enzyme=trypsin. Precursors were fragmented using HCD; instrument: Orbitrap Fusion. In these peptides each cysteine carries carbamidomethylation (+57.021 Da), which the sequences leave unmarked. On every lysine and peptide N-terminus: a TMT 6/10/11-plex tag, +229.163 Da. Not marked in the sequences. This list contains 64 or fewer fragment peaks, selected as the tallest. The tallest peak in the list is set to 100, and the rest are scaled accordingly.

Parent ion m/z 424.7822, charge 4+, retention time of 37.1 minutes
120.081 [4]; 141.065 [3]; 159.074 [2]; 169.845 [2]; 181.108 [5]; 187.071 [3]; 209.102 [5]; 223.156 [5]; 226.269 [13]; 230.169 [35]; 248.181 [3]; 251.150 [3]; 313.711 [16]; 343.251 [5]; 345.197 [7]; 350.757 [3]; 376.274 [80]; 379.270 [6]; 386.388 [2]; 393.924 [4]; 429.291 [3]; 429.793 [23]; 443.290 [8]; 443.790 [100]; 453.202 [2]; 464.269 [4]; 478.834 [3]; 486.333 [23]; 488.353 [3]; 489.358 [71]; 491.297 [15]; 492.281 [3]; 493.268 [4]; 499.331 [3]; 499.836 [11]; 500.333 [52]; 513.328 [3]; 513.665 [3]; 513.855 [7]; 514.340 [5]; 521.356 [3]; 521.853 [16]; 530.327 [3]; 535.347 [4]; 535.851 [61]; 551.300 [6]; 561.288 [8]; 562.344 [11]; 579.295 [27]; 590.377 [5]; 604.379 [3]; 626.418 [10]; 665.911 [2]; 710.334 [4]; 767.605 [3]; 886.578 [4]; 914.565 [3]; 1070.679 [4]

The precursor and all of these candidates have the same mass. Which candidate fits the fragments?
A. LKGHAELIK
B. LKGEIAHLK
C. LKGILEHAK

Candidate B.

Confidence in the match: very high
Peaks accounted for:
int(GE-CO): 159.074
int(AH-CO): 181.108
int(GE): 187.071
int(AH): 209.102
int(HL-CO): 223.156
whole tag: 230.169
int(HL): 251.150
y3++: 313.711
b1: 343.251
b2++: 350.757
y1: 376.274
b3++: 379.270
b4++: 443.790
y2: 489.358
b5++: 500.333
b6++: 535.851
b7++: 604.379
y3: 626.418
b4: 886.578